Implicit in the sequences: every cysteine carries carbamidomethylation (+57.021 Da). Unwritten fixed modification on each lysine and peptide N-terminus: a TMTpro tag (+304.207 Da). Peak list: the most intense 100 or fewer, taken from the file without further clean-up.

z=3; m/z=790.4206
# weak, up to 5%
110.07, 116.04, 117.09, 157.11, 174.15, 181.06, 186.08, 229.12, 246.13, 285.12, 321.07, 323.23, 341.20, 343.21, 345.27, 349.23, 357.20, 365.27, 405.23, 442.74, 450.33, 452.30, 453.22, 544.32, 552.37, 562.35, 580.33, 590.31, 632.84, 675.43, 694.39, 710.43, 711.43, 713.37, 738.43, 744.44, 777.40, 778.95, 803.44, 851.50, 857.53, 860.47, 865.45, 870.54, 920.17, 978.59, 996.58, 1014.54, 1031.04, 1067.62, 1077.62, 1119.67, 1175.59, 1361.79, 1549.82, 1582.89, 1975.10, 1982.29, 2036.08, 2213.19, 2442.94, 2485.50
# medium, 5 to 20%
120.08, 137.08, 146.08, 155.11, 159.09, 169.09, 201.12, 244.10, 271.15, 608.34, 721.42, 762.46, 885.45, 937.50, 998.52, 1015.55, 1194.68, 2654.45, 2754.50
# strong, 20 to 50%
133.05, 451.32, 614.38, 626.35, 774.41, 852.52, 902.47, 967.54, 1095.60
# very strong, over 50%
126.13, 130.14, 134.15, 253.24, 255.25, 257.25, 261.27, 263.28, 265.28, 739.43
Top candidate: FSSILDQVCIQCYK
Reliability: secure
Mods: only the fixed ones
Formula: C93[13C]14H171N21[15N]4O30S2
Mass error: -0.7 ppm
Matched intensity: 41%
Measured neutral mass: 2368.240 Da
Residues whose order the peaks leave open: F1-S3
Identified fragments:
ion	m/z
y1	451.32
y2	614.38
y3	774.41
y4	902.47
y5	1015.55
y6	1175.59
b3	626.35
b4	739.43
b5	852.52
b6	967.54
b7	1095.60
b8	1194.68
y4-NH3	885.45
y5-NH3	998.52
b3-H2O	608.34
b4-H2O	721.42
a4	711.43
F immonium	120.08
reporter	126.13
reporter	130.14
reporter	134.15

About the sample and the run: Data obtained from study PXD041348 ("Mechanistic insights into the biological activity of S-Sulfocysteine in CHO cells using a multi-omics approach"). Material from Cricetulus griseus was analysed. Experimental condition: run type: fraction series; strain: CHO-K1 GS; material: cells; extract: tryptic peptides, high pH reversed-phase fraction; fraction: fraction 4. Digest: trypsin. MS/MS acquired on timsTOF Pro.